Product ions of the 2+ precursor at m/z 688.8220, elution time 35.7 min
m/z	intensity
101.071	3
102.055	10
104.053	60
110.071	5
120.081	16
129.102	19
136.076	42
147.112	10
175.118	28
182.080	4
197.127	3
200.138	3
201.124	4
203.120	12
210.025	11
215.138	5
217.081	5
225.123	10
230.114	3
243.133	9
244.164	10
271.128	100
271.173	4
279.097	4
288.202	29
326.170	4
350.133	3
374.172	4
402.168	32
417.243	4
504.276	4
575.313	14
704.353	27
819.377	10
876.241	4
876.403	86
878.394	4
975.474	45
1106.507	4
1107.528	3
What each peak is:
175.118,y1
288.202,y2
417.243,y3
504.276,y4
575.313,y5
704.353,y6
819.377,y7
876.403,y8
975.474,y9
1106.507,y10
271.128,b2
402.168,b3
271.173,y2-17
243.133,a2
374.172,a3
217.081,int SE
102.055,imm. E
104.053,imm. M
Peptide call: [Acetyl]-DLMVGDEASELR, 99%
Formula: C56H93N15O23S
Bonds covered: 10 of 11
Protein's organism: Homo sapiens
Precursor neutral mass: 1375.629 Da
Residues the ladder does not order: D1-L2

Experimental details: Taxon: Homo sapiens. Conditions of this sample: run type: fraction series; material: post-mortem brain tissue; clinical group: dementia; fraction: ERLIC fraction 17. The digesting enzyme was trypsin. The fragments were produced by HCD.